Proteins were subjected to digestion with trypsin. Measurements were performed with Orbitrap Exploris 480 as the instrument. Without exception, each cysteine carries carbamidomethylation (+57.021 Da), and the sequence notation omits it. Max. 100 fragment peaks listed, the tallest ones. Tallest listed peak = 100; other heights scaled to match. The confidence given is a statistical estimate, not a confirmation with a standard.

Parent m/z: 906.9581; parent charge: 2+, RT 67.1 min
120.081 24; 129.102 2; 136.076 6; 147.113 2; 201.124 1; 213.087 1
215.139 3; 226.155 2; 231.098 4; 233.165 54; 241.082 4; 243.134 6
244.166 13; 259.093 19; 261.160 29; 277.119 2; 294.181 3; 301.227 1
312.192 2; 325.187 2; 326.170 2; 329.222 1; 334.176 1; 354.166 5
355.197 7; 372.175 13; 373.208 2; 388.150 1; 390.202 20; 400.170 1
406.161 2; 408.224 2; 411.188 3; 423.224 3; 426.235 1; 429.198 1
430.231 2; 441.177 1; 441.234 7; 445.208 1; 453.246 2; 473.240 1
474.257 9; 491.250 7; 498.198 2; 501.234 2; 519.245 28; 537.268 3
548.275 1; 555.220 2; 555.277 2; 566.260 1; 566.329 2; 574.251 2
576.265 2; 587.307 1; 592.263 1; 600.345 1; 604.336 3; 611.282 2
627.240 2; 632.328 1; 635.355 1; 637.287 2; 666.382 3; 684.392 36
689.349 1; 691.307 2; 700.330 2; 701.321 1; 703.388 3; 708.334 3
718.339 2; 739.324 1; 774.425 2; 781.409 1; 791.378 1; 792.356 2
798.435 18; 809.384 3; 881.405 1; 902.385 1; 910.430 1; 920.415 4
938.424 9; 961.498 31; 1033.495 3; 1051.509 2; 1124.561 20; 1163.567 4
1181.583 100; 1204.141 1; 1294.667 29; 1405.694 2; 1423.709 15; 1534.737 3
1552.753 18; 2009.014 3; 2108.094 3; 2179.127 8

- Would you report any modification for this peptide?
  No modifications to list.

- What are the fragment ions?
  147.11 [y1 +K] | 244.17 [y2 +P] | 373.21 [y3 +E] | 474.26 [y4 +T] | 684.39 [y6 +PL] | 798.44 [y7 +N] | 961.50 [y8 +Y] | 1124.56 [y9 +Y] | 1181.58 [y10 +G] | 1294.67 [y11 +I] | 1423.71 [y12 +E] | 1552.75 [y13 +E] | 261.16 [b2 +FI] | 390.20 [b3 +E] | 519.25 [b4 +E] | 632.33 [b5 +I] | 689.35 [b6 +G] | 129.10 [y1-H2O] | 226.16 [y2-H2O] | 355.20 [y3-H2O] | 666.38 [y6-H2O] | 781.41 [y7-NH3] | 1163.57 [y10-H2O] | 1405.69 [y12-H2O] | 1534.74 [y13-H2O] | 501.23 [b4-H2O] | 233.17 [a2] | 491.25 [a4] | 604.34 [a5] | 213.09 [int TE-H2O] | 215.14 [int LT] | 231.10 [int TE] | 241.08 [int EE-H2O] | 243.13 [int IE] | 259.09 [int EE] | 294.18 [int PLT-H2O] | 312.19 [int PLT] | 325.19 [int NPL] | 334.18 [int IGY] | 354.17 [int IEE-H2O] | 372.18 [int IEE] | 426.24 [int NPLT] | 429.20 [int EEIG] | 441.18 [int YYN] | 441.23 [int PLTE] | 498.20 [int GYYN] | 120.08 [immonium F] | 136.08 [immonium Y]

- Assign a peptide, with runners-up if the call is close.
  FIEEIGYYNPLTEPK, probability 0.99

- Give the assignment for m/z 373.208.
  Peak at m/z 373.208, assigned y3: the last 3 residues (EPK), charge 1+.

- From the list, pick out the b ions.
  b2, b3, b4, b5 and b6.

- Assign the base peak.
  What appears at m/z 1181.583 is y10, namely the last 10 residues (GYYNPLTEPK), charge 1+.